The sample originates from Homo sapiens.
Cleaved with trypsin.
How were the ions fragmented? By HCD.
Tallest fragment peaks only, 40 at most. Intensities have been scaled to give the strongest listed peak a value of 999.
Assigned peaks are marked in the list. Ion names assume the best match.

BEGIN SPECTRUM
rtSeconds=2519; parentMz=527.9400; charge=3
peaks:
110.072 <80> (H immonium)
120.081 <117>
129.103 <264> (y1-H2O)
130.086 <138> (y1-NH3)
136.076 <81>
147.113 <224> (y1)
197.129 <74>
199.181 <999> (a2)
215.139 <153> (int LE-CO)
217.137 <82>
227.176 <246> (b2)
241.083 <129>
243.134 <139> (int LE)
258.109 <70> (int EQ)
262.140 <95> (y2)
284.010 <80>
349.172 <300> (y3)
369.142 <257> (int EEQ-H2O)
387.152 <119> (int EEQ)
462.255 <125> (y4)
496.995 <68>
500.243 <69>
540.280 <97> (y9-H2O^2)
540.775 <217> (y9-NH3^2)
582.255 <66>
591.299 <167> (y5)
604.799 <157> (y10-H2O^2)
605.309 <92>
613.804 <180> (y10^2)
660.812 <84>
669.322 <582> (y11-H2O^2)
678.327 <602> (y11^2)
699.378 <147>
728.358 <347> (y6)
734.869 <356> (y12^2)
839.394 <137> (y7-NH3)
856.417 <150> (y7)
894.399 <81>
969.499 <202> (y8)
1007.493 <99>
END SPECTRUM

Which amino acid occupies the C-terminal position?
K (lysine).

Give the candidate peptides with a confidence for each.
LLEEQLQHEISN[Deamidated]K (0.90)

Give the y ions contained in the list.
y1, y2, y3, y4, y5, y6, y7, y8, y10, y11 and y12.